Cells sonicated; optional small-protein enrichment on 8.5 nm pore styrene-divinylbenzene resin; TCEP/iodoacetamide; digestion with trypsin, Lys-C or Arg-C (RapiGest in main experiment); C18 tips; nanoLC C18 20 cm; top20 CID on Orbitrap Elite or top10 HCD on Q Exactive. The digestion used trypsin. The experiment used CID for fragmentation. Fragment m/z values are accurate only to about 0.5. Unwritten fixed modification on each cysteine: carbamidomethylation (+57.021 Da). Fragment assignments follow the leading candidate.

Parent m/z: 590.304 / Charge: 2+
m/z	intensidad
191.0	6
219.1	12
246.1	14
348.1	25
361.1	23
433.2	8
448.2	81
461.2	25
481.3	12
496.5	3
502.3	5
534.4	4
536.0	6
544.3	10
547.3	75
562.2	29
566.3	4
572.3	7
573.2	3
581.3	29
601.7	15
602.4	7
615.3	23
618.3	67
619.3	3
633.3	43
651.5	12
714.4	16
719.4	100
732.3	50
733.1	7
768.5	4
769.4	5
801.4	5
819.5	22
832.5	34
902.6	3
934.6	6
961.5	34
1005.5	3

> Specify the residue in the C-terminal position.
R, that is, arginine.

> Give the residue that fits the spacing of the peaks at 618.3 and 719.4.
Observed difference: 101.1. Matching residue: threonine (T). Residue mass: 101.0.

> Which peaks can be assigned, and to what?
y2 +AR = 246.1, y3 +D = 361.1, y4 +S = 448.2, y5 +V = 547.3, y6 +A = 618.3, y7 +T = 719.4, y8 +I = 832.5, y9 +E = 961.5, y9²⁺ = 481.3, b2 +AF = 219.1, b3 +E = 348.1, b4 +I = 461.2, b5 +T = 562.2, b6 +A = 633.3, b7 +V = 732.3, b8 +S = 819.5, b9 +D = 934.6, b10 +A = 1005.5, b5-H2O = 544.3, b6-H2O = 615.3, b7-H2O = 714.4, b8-H2O = 801.4, a2 = 191.0, a4 = 433.2, a5 = 534.4, parent-H2O²⁺ = 581.3, y6+i = 619.3

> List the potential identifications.
AFEITAVSDAR
Reliability: near certain, 99%

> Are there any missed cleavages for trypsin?
Missed sites: 0.

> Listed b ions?
b2, b3, b4, b5, b6, b7, b8, b9 and b10.

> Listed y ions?
y2, y3, y4, y5, y6, y7, y8 and y9.

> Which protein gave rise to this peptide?
5-deoxy-glucuronate isomerase (iolB, P42413), residues 98 to 108.